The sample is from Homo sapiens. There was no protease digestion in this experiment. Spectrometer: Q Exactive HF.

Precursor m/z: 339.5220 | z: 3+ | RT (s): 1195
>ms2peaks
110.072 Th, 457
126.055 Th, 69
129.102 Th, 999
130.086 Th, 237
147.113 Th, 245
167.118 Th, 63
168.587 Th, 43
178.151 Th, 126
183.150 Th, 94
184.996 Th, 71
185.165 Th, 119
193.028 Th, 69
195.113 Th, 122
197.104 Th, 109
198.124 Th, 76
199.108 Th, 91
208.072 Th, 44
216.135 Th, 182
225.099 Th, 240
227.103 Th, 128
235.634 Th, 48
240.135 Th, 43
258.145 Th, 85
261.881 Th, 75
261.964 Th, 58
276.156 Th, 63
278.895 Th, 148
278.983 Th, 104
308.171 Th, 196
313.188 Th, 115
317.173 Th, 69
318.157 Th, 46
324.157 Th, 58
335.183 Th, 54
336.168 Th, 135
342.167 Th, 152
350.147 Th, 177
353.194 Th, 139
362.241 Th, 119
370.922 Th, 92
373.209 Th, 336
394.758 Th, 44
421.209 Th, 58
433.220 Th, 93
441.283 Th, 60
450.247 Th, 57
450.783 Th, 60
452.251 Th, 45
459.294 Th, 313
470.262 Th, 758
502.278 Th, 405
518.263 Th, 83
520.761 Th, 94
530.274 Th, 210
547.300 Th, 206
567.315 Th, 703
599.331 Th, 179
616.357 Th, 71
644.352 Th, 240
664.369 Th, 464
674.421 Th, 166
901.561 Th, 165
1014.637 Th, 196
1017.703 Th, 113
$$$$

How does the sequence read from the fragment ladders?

Precursor at m/z 339.5220 and 3+, hence neutral mass 1015.544 Da.

y series read C-terminus first; origin at water plus a proton (19.018):
y1 147.113: +128.095 = K
y2 276.156: +129.043 = E
y3 373.209: +97.053 = P
y4 470.262: +97.053 = P
y5 567.315: +97.053 = P
y6 664.369: +97.054 = P
From the final y ion to the whole peptide (MH+): 352.18 = residues not identified by this step

b-ion ladder, read starting at the N-terminus, from a single proton (1.007):
b2 216.135: +215.128 = a gap (could be K + S, in either order)
b3 353.194: +137.059 = H
b4 450.247: +97.053 = P
b5 547.300: +97.053 = P
b6 644.352: +97.052 = P
Delta (MH+ - H2O - last b): 354.19 = residues not identified by this step

Combined: <gap 215.128>HPPPPEK. These steps give only the mass of each gap.

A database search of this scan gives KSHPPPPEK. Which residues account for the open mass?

215.128: KS, 215.127 by calculation
Calculated mass 1015.545 Da; observed 1015.544 Da.

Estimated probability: 0.99
What each peak is:
- 147.113: y1
- 276.156: y2
- 373.209: y3
- 470.262: y4
- 235.634: y4++
- 567.315: y5
- 664.369: y6
- 216.135: b2
- 353.194: b3
- 450.247: b4
- 547.300: b5
- 644.352: b6
- 129.102: y1-H2O
- 130.086: y1-NH3
- 258.145: y2-H2O
- 452.251: y4-H2O
- 198.124: b2-H2O
- 199.108: b2-NH3
- 335.183: b3-H2O
- 336.168: b3-NH3
- 168.587: b3-NH3++
- 433.220: b4-NH3
- 530.274: b5-NH3
- 616.357: a6
- 167.118: int(PP-CO)
- 195.113: int(PP)
- 197.104: int(SH-CO)
- 225.099: int(SH)
- 227.103: int(PE)
- 324.157: int(PPE)
- 421.209: int(PPPE)
- 518.263: int(PPPPE)
- 110.072: imm H